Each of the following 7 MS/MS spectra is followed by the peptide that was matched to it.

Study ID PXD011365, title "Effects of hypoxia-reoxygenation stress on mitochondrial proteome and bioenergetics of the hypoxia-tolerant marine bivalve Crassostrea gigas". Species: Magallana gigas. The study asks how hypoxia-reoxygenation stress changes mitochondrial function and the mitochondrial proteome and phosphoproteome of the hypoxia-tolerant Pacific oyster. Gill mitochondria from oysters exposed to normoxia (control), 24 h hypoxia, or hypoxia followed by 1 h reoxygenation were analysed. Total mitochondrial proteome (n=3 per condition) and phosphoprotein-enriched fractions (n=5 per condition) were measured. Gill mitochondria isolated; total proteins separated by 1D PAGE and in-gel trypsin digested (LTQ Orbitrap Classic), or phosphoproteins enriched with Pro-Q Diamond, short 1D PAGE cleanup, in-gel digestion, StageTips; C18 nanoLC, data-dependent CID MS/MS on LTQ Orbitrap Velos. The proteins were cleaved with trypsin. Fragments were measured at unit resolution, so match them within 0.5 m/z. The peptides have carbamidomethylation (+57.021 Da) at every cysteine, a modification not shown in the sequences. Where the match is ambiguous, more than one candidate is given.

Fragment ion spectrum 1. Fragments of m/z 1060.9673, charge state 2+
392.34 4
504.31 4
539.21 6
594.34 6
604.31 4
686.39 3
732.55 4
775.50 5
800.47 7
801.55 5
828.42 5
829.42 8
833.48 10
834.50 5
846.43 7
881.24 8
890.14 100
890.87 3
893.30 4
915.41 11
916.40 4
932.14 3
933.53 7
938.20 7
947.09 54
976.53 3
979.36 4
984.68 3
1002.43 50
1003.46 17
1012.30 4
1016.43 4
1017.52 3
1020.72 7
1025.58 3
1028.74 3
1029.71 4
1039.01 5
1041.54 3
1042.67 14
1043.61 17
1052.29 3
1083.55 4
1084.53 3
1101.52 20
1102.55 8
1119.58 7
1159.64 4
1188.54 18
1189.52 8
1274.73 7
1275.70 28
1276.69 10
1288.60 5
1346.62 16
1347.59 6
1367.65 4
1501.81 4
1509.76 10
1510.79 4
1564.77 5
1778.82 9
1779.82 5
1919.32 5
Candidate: EVNPGDYASSVSDNFFGMGK (firm)
Intensity explained: 67%; Bonds covered: 12 of 19; Neutral mass: 2119.920 Da
What each peak is: 890.14 y17++, 947.09 y18++, 1002.43 y9+, 1275.70 y12+, 1101.52 y10+, 1188.54 y11+, 1346.62 y13+, 915.41 y8+ or b9-H2O+, 1276.69 y12+ isotope, 1509.76 y14+, 1778.82 y17+, 829.42 b8-NH3+, 800.47 y7+, 846.43 b8+, 1119.58 b11+, 933.53 b9+, 539.21 y5+, 1347.59 y13+ isotope, 594.34 b6-H2O+, 828.42 b8-H2O+, 775.50 b7+, 1779.82 y17+ isotope, 1564.77 b15-H2O+, 1510.79 y14+ isotope, 1083.55 y10-H2O+, 392.34 y4+, 686.39 y6+

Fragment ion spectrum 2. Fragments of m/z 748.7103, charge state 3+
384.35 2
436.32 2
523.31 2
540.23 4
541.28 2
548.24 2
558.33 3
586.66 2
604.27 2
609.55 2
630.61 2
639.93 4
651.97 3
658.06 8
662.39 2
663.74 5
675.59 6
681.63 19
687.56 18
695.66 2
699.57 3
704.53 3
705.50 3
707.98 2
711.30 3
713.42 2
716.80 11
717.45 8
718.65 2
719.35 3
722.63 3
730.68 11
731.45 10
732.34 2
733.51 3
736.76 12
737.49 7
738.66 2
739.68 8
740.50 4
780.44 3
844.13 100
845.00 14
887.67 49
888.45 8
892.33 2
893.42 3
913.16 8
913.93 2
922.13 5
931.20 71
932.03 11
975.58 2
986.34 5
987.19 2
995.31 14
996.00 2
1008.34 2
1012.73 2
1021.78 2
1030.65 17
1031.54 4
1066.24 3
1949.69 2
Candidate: IAAQSSPESNSTTVRPTNVER (firm)
Intensity explained: 59%; Bonds covered: 8 of 20; Neutral mass: 2243.109 Da
What each peak is: 844.13 y15++, 931.20 y17++, 887.67 y16++, 681.63 y19-H2O+++, 1030.65 y19++, 995.31 y18++, 730.68 y13++, 658.06 y18-H2O+++ or y18-NH3+++, 663.74 y18+++, 540.23 b6-H2O+, 711.30 y20+++, 558.33 b6+, 1066.24 y20++, 384.35 b4+, 630.61 y11++

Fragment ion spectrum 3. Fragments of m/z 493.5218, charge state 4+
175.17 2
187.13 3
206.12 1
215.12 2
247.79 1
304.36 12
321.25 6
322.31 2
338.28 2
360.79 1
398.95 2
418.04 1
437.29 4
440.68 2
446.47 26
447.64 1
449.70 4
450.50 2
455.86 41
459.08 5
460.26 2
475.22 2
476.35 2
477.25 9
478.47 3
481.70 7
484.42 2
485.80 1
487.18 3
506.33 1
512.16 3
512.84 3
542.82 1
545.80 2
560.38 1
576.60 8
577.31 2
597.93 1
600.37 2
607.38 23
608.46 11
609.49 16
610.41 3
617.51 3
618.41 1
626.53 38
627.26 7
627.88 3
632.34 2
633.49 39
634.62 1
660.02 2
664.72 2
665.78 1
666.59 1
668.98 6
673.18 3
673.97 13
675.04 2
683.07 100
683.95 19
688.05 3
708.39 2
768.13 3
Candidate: EHVKDSATVVQGILGVYR (firm)
Intensity explained: 57%; Bonds covered: 5 of 17; Neutral mass: 1970.058 Da
What each peak is: 683.07 b13++, 455.86 b13+++, 626.53 b12++, 607.38 y5+, 609.49 b5+, 673.97 b13-H2O++, 304.36 y5++, 608.46 y5+ isotope, 477.25 b4-NH3+ or y4-NH3+, 437.29 y3+, 768.13 b15++, 610.41 b5+ isotope, 484.42 b9++

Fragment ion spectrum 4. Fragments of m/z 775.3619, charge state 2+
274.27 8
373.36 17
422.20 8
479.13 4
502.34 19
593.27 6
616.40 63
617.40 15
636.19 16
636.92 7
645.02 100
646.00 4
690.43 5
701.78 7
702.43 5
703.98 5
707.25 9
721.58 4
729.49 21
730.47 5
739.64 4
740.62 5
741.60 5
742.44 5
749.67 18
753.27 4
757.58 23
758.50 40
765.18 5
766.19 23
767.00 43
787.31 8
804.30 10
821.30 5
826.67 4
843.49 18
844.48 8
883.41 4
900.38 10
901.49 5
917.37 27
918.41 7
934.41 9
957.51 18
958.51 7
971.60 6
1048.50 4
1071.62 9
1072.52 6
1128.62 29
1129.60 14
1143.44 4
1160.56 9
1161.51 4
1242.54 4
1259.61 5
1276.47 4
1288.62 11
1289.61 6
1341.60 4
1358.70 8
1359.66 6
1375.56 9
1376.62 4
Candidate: FNCGNNNINEVVR (firm)
Intensity explained: 69%; Bonds covered: 12 of 12; Neutral mass: 1548.709 Da
What each peak is: 645.02 y11++, 616.40 y5+, 1128.62 y10+, 917.37 b8-NH3+, 766.19 parent-H2O++, 729.49 y6+, 502.34 y4+, 843.49 y7+, 957.51 y8+, 373.36 y3+, 617.40 y5+ isotope, 1129.60 y10+ isotope, 1288.62 y11+, 804.30 b7-NH3+, 707.25 b6+, 934.41 b8+, 1375.56 b12+, 1160.56 b10-NH3+, 1071.62 y9+, 274.27 y2+, 422.20 b3+, 844.48 y7+ isotope, 1358.70 b12-NH3+, 958.51 y8+ isotope, 701.78 y12++, 918.41 b8-NH3+ isotope, 593.27 b5+, 1289.61 y11+ isotope, 1072.52 y9+ isotope, 1359.66 b12-NH3+ isotope, 730.47 y6+ isotope, 821.30 b7+, 1259.61 b11-NH3+, 1161.51 b10-NH3+ isotope, 1048.50 b9+, 1376.62 b12+ isotope, 479.13 b4+, 1276.47 b11+

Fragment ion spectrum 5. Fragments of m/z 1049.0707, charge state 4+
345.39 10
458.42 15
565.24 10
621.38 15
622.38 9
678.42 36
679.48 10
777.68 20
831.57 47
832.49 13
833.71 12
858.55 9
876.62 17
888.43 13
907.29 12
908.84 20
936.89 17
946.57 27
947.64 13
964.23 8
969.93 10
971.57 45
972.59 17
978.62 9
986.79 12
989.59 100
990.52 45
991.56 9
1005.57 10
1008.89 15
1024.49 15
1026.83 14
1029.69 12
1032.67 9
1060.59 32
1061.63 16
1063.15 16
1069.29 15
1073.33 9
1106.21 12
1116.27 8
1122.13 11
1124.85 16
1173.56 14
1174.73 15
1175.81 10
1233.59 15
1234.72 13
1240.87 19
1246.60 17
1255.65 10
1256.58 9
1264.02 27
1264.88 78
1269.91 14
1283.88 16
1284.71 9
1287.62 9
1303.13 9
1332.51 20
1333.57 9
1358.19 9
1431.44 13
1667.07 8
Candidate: LSLYTALGGIPPEQLLPVMLDVGTNNEALLNDPLYIGLR (good)
Intensity explained: 39%; Bonds covered: 11 of 38; Neutral mass: 4192.254 Da
What each peak is: 989.59 b10+, 831.57 y7+, 971.57 b10-H2O+, 990.52 b10+ isotope, 1060.59 y9+, 946.57 y8+, 876.62 b9+, 972.59 b10-H2O+ isotope, 1061.63 y9+ isotope, 458.42 y4+, 621.38 y5+, 1173.56 y10+, 832.49 y7+ isotope, 947.64 y8+ isotope, 986.79 y18++, 345.39 y3+, 1667.07 b16+

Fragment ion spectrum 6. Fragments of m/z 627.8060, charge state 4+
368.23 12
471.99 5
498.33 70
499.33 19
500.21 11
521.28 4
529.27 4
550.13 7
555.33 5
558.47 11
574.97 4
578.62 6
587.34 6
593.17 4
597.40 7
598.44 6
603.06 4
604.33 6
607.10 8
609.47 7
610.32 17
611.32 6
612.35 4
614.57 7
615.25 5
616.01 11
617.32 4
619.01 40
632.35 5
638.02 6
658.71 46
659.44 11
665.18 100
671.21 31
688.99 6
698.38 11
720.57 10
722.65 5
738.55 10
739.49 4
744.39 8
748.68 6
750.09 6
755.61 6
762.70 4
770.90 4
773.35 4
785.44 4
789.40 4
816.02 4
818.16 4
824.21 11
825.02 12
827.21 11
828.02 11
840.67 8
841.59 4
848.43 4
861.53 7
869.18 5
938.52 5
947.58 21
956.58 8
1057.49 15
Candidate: EMAWSKPGWDECVAYTVPLIR (good)
Intensity explained: 23%; Bonds covered: 5 of 20; Neutral mass: 2507.195 Da
What each peak is: 498.33 y4+, 947.58 b16-H2O++, 499.33 y4+ isotope, 824.21 b14++, 698.38 y6+, 659.44 b11++, 956.58 b16++, 597.40 y5+, 861.53 y7+

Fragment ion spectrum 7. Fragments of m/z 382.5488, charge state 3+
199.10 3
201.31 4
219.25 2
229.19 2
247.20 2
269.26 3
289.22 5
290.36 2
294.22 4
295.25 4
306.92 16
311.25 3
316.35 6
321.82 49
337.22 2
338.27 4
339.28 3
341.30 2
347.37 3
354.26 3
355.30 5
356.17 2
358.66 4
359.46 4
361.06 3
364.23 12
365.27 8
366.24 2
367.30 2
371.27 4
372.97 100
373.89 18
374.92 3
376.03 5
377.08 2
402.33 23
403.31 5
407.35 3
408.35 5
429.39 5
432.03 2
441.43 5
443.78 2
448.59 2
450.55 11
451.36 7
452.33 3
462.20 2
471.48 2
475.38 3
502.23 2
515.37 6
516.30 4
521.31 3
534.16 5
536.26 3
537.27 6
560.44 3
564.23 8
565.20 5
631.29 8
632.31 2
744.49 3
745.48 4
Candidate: VFASEPLLNR (firm)
Intensity explained: 43%; Bonds covered: 6 of 9; Neutral mass: 1144.625 Da
What each peak is: 372.97 b7++, 402.33 y3+, 306.92 y5++, 450.55 y8++, 631.29 b6+, 515.37 y4+, 289.22 y2+, 403.31 y3+ isotope, 371.27 y6++, 744.49 b7+, 229.19 b2-H2O+, 247.20 b2+, 632.31 b6+ isotope